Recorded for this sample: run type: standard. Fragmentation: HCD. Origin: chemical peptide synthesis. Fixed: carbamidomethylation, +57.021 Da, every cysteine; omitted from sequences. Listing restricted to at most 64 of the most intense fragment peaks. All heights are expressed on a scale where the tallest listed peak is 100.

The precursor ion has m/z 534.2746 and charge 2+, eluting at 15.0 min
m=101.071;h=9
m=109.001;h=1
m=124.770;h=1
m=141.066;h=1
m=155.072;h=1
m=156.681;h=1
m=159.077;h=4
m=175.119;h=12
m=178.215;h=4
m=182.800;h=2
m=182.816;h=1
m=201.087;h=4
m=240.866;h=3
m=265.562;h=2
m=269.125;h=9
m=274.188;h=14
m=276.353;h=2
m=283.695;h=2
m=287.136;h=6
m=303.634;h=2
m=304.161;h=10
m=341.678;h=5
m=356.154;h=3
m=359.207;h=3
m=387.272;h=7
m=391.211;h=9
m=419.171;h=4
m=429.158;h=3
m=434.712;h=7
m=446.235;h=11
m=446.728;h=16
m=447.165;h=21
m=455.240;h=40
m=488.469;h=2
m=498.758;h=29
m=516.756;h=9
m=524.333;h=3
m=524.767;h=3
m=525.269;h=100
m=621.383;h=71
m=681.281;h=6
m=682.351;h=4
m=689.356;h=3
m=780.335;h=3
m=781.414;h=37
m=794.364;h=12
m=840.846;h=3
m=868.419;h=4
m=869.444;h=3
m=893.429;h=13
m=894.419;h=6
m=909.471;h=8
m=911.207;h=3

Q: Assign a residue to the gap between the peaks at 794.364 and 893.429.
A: A gap of 99.065 fits valine (V), residue mass 99.068.

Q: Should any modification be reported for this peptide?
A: No.

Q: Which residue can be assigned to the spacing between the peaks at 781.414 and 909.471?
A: With a residue mass of 128.059, glutamine (Q) matches the gap of 128.057.

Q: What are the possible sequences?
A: ASQCPHIVR (99%)

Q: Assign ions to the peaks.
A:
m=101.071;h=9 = imm Q
m=109.001;h=1 = unassigned
m=124.770;h=1 = unassigned
m=141.066;h=1 = b2-H2O
m=155.072;h=1 = unassigned
m=156.681;h=1 = unassigned
m=159.077;h=4 = b2
m=175.119;h=12 = y1
m=178.215;h=4 = unassigned
m=182.800;h=2 = unassigned
m=182.816;h=1 = unassigned
m=201.087;h=4 = unassigned
m=240.866;h=3 = unassigned
m=265.562;h=2 = unassigned
m=269.125;h=9 = b3-H2O
m=274.188;h=14 = y2
m=276.353;h=2 = unassigned
m=283.695;h=2 = unassigned
m=287.136;h=6 = b3
m=303.634;h=2 = unassigned
m=304.161;h=10 = unassigned
m=341.678;h=5 = unassigned
m=356.154;h=3 = unassigned
m=359.207;h=3 = unassigned
m=387.272;h=7 = y3
m=391.211;h=9 = y6^2+
m=419.171;h=4 = a4
m=429.158;h=3 = b4-H2O
m=434.712;h=7 = unassigned
m=446.235;h=11 = unassigned
m=446.728;h=16 = y7-NH3^2+
m=447.165;h=21 = b4
m=455.240;h=40 = y7^2+
m=488.469;h=2 = unassigned
m=498.758;h=29 = y8^2+
m=516.756;h=9 = unassigned
m=524.333;h=3 = y4
m=524.767;h=3 = unassigned
m=525.269;h=100 = prec-H2O^2+
m=621.383;h=71 = y5
m=681.281;h=6 = b6
m=682.351;h=4 = unassigned
m=689.356;h=3 = unassigned
m=780.335;h=3 = unassigned
m=781.414;h=37 = y6
m=794.364;h=12 = b7
m=840.846;h=3 = unassigned
m=868.419;h=4 = unassigned
m=869.444;h=3 = unassigned
m=893.429;h=13 = b8
m=894.419;h=6 = unassigned
m=909.471;h=8 = y7
m=911.207;h=3 = unassigned